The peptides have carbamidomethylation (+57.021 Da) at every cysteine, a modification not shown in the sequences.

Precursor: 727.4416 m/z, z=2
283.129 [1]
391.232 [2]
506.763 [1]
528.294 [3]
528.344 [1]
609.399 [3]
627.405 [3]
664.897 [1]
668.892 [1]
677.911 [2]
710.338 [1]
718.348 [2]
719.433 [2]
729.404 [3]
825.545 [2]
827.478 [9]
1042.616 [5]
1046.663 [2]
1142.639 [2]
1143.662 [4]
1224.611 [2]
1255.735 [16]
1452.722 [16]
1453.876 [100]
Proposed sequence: VVITK(+86.04)VVTHPFK
Est. probability: 0.90
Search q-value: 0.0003; Species: Mus musculus; Order not fixed by the main ion series: T4-K5, P10-K12
What each peak is: {"y3": 391.23, "y4": 528.29, "b5-H2O": 609.40, "b5": 627.41, "y11-H2O++": 668.89, "y11++": 677.91, "b7": 825.55, "y7": 827.48, "y9": 1142.64, "b10-NH3": 1143.66, "y10": 1255.74, "p": 1453.88}

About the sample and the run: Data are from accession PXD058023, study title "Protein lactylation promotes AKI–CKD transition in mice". Organism of origin: Mus musculus. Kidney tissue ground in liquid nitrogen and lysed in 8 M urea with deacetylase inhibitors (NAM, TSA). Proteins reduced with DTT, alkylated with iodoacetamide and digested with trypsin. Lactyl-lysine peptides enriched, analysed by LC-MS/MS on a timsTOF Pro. Sample details: material: kidney. Enzymatic digestion was performed using trypsin. Data were collected on timsTOF Pro. Fragments with a clear isotope pattern were recalculated as singly charged ions.